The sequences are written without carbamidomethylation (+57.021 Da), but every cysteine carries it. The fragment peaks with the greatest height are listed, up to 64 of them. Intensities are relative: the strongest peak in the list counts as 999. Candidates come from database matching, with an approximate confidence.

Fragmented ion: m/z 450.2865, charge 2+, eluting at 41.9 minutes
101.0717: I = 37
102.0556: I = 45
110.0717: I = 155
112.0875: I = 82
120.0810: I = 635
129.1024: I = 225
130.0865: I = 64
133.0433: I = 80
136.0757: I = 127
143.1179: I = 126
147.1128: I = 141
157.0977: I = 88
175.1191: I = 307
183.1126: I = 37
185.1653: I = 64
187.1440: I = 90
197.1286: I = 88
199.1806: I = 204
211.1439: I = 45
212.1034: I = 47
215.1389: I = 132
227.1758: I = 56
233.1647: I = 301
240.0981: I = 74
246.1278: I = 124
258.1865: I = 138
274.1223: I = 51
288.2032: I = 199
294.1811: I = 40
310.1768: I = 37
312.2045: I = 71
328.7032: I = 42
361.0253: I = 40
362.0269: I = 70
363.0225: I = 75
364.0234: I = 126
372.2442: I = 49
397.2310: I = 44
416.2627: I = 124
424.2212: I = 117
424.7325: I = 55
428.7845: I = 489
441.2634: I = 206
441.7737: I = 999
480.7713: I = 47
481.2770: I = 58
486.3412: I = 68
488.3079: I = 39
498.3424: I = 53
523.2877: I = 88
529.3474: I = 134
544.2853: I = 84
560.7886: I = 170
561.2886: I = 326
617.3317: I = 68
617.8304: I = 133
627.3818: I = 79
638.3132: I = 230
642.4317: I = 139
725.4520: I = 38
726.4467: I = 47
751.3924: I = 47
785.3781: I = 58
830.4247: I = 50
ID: KEIQLLR
Confidence: 45%
Other possibilities: KELQLLR (45%)
Mass alone cannot separate the I and L versions.
Peak labels, assuming the first: immonium Q 101.0717 | immonium E 102.0556 | immonium R-NH3 112.0875 | y1+ 175.1191 | y2+ 288.2032 | prec-NH3++ 441.7737 | b4-H2O+ 481.2770 | y4+ 529.3474 | y5+ 642.4317 | b6+ 725.4520

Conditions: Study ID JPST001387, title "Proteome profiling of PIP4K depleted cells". Sample: Homo sapiens. Experimental condition: strain: U2OS; material: cells. Digestion of the proteins employed trypsin. MS/MS acquired on Q Exactive.